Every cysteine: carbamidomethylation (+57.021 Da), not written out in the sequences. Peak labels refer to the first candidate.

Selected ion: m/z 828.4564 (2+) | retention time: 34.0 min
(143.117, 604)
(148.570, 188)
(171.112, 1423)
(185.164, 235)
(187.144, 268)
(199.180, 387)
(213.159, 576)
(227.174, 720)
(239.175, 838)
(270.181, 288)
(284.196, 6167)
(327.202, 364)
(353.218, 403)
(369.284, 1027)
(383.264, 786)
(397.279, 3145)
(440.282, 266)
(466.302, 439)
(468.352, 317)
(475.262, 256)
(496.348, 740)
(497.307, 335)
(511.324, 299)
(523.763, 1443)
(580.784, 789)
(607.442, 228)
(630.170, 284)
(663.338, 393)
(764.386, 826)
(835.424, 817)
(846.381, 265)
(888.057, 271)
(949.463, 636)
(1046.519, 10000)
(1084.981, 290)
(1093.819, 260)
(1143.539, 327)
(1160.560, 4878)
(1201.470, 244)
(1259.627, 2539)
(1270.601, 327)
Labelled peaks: 143.117 (a2) | 171.112 (b2) | 185.164 (internal VL-28) | 199.180 (internal LI-28) | 213.159 (internal VL) | 227.174 (internal LI) | 284.196 (b3) | 327.202 (internal IVN) | 369.284 (a4) | 397.279 (b4) | 440.282 (internal LIVN) | 468.352 (a5) | 475.262 (y5) | 496.348 (b5) | 523.763 (y11^2+) | 580.784 (y12^2+) | 663.338 (y7) | 764.386 (y8) | 835.424 (y9) | 949.463 (y10) | 1046.519 (y11) | 1143.539 (y12-17) | 1160.560 (y12) | 1259.627 (y13)
Match: AVLIVNPNATSTTAAGR
Match probability: 0.99
Molecular formula: C70H122N22O24
Cleavages seen: 10 of 16
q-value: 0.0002
Protein: Diacylglycerol kinase catalytic region (MSMEI_1879, I7G5B6)
Position in protein: 3-19
Measured neutral mass: 1654.898 Da
Order not fixed by the main ion series: A1-V2, S11-T12, T13-R17

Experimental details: Species: Mycolicibacterium smegmatis. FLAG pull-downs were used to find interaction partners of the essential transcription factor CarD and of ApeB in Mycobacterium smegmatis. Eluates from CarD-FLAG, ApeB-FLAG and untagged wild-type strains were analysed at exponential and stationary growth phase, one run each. Recorded for this sample: material: cells; genotype: CarD-FLAG; treatment: anhydrotetracycline induction; dose: 1 ng/mL anhydrotetracycline; time: exponential phase (6 h); medium: Middlebrook 7H9 with 0.2% glycerol and 0.05% Tween 80; extract: anti-FLAG immunoprecipitation eluate. Proteins were proteolysed with trypsin. Run on Orbitrap Fusion Lumos, fragmented with HCD.